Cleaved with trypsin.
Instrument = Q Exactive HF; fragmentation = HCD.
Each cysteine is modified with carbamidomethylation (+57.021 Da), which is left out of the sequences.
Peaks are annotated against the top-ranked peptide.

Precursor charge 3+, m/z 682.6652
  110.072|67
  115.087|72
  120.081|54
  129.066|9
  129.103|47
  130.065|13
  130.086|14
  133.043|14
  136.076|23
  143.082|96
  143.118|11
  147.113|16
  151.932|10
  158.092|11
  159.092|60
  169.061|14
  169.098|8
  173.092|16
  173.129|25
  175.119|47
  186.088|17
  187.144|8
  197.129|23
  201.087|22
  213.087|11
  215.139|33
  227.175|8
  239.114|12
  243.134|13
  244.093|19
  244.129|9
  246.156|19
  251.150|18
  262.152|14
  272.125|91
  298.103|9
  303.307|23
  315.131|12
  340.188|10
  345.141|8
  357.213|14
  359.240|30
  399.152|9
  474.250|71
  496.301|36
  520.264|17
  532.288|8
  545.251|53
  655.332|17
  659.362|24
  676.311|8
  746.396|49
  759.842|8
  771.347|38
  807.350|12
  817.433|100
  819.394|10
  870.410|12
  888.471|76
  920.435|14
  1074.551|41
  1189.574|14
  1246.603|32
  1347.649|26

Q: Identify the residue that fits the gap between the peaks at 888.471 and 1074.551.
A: The peaks are 186.080 apart, matching tryptophan (W) with residue mass 186.079.

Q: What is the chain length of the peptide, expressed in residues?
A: It has 19 residues.

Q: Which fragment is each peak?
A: 817.433 (y(7)), 143.082 (b(2)), 272.125 (b(3)), 888.471 (y(8)), 115.087 (a(2)), 110.072 (immonium H), 159.092 (immonium W), 746.396 (y(6)), 175.119 (y(1)), 1074.551 (y(9)), 496.301 (y(4)), 215.139 (internal EI-CO), 1246.603 (y(11)), 359.240 (y(3)), 1347.649 (y(12)), 659.362 (y(5)), 136.076 (immonium Y), 201.087 (internal AE), 246.156 (y(2)), 244.093 (internal NE), 251.150 (internal HL), 186.088 (internal AN), 173.092 (internal AE-CO), 1189.574 (y(10)), 243.134 (internal EI), 315.131 (internal ANE), 158.092 (y(1)-NH3), 244.129 (a(3)), 345.141 (internal NET)

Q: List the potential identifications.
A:
1) AAEIANETGDWAASYHLAR [99%]

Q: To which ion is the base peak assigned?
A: The identity of the m/z 817.433 peak is y(7): the last 7 residues (ASYHLAR), charge 1+.

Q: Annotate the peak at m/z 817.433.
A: Ion: y(7). m/z: 817.433. Corresponds to the last 7 residues (ASYHLAR), charge 1+.